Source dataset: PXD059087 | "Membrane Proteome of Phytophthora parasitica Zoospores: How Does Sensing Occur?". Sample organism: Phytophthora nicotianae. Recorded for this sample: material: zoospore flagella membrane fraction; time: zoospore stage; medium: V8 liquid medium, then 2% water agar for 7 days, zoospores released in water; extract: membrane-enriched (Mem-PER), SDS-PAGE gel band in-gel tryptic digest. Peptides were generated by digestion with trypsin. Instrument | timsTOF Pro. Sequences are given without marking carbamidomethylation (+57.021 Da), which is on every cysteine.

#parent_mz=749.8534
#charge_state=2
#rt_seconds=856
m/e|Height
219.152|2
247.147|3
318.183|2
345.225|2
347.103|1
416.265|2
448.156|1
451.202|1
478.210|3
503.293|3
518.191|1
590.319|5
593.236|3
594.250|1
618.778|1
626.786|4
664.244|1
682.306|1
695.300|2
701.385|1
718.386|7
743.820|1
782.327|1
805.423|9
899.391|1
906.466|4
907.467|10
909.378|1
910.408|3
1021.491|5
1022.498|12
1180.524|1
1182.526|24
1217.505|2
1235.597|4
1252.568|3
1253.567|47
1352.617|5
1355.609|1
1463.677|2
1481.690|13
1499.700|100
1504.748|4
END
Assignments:
345.23 → y3 +GLR
416.27 → y4 +A
503.29 → y5 +S
590.32 → y6 +S
718.39 → y7 +Q
805.42 → y8 +S
906.47 → y9 +T
1021.49 → y10 +D
1252.57 → y12 +AC
626.79 → y12^2
247.15 → b2 +FV
318.18 → b3 +A
478.21 → b4 +C
593.24 → b5 +D
909.38 → b8 +TSQ
219.15 → a2
Shortlist:
1. FVACDTSQSSAGLR 99%
Modifications: only the fixed ones; Formula: C61H99N19O23S; Monoisotopic mass: 1497.6882 Da; Precursor error: +2.7 ppm; Intensity explained: 19%; Bonds covered: 10 of 13; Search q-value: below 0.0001; From protein: Histone-lysine N-methyltransferase (AM587_10011003, W2N658); Location: 16-29; Precursor neutral mass: 1497.692 Da; Stretches of unproven order: F1-V2, G12-R14